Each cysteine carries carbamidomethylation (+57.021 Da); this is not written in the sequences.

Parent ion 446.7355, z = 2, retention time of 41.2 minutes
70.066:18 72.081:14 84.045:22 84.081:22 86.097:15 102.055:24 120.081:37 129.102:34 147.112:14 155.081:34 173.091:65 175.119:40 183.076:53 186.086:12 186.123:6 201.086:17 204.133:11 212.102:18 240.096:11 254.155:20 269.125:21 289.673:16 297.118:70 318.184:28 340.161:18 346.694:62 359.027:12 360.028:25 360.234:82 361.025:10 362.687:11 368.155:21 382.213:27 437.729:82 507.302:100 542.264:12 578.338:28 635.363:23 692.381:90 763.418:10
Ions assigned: 175.119 = y1, 360.234 = y3, 507.302 = y4, 254.155 = y4++, 578.338 = y5, 289.673 = y5++, 635.363 = y6, 318.184 = y6++, 692.381 = y7, 346.694 = y7++, 763.418 = y8, 382.213 = y8++, 201.086 = b2, 183.076 = b2-H2O, 240.096 = b3-H2O, 297.118 = b4-H2O, 368.155 = b5-H2O, 102.055 = a1, 173.091 = a2, 437.729 = precursor-H2O++, 186.086 = internal-AGG, 186.123 = internal-GK, 84.045 = Imm-E-H2O, 84.081 = Imm-K-NH3, 120.081 = Imm-F
Interpretation: EAGGAFGKR, probability 0.99
PTMs: none
Precursor mass error: +0.2 ppm
Cleavages seen: 7 of 8
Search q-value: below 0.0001
Measured neutral mass: 891.456 Da
Order not fixed by the main ion series: G7-K8

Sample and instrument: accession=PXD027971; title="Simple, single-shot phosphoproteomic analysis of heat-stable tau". Species in the dataset: Macaca mulatta and Rattus norvegicus. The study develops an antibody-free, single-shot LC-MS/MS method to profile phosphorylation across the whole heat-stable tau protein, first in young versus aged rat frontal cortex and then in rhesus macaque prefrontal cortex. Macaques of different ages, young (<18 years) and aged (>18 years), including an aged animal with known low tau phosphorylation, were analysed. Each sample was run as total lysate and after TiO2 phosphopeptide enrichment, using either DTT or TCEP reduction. Sample conditions: material: dorsolateral prefrontal cortex; time: 15.5 years of age; age group: young; extract: heat-stable fraction, total lysate (unenriched). Proteins were subjected to digestion with trypsin. The measurements were made on Q Exactive.